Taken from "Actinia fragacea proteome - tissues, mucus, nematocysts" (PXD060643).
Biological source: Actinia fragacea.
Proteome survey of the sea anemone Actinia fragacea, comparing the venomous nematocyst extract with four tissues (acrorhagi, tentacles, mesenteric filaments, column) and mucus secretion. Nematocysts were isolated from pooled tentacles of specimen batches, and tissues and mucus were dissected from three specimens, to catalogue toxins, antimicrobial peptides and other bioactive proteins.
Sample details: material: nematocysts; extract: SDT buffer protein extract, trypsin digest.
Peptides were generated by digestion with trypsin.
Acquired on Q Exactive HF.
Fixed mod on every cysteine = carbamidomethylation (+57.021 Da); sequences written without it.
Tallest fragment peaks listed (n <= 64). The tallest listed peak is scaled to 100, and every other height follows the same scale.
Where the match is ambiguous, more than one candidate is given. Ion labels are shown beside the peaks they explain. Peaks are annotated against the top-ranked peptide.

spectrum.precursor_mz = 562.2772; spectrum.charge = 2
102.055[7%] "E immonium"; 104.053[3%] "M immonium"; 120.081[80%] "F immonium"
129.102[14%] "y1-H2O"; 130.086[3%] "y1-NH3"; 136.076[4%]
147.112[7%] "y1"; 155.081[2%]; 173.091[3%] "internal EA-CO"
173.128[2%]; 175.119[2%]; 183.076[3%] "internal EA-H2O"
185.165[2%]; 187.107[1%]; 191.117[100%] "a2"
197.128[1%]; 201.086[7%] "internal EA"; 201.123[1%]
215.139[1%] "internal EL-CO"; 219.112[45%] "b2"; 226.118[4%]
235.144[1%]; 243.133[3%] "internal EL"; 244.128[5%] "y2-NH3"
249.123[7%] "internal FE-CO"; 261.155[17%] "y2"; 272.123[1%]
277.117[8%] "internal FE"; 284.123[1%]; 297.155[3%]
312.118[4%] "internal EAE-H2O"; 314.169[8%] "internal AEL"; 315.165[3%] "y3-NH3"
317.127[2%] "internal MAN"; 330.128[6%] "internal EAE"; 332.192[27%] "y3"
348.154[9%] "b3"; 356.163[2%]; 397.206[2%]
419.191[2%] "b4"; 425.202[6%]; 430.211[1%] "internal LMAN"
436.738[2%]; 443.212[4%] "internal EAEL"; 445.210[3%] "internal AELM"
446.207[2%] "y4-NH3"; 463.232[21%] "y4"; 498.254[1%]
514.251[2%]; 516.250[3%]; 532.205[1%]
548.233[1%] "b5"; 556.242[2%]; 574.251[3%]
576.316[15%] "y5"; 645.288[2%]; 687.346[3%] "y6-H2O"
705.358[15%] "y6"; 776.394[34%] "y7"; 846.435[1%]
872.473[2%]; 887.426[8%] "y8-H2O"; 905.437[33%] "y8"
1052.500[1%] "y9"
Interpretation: AFEAELMANK (very strong)
PTMs: none | Chemical formula: C49H78N12O16S | Bonds covered: 9 of 9 | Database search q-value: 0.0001 | Protein match: Spectrin beta chain (LOC116290061, A0A6P8HCV3) | Residues whose order the peaks leave open: none